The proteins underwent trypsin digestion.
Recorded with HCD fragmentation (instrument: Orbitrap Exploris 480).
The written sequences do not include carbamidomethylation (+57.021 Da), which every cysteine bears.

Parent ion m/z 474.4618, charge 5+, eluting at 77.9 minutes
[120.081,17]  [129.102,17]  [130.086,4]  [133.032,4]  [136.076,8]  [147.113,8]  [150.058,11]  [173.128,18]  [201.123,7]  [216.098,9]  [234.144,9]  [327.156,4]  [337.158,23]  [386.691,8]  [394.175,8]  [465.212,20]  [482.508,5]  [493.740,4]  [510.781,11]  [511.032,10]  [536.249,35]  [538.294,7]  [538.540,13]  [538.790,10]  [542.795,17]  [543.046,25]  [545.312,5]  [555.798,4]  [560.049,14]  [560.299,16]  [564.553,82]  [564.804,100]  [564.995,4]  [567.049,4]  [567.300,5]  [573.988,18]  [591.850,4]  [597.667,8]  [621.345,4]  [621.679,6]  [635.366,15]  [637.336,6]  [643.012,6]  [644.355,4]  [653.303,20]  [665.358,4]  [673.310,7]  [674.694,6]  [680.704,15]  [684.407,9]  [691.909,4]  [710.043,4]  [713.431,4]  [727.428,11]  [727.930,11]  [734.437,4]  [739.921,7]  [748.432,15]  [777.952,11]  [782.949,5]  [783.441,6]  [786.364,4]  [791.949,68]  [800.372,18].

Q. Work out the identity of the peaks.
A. y1-H2O (129.102) | y1-NH3 (130.086) | y1 (147.113) | a2 (173.128) | b2 (201.123) | y2 (234.144) | y6^2 (337.158) | y3 (394.175) | y4 (465.212) | y9^2 (493.740) | y5 (536.249) | b17^3 (635.366) | y17^3 (643.012) | y6 (673.310) | y18^3 (680.704) | b12^2 (691.909)

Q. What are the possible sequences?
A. {"LSQLLSRLTRVDLAEHAACSK": "99%"}

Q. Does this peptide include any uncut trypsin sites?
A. Total missed: 2 (after R7 and R10).

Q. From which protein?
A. Zinc finger protein 254-like (LOC113493017, A0A7E5VE95), residues 65 to 85.

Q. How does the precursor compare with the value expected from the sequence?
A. The theoretical m/z is 474.4611, which gives an error of +1.4 ppm.

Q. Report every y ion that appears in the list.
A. y1, y2, y3, y4, y5, y6, y9, y17 and y18.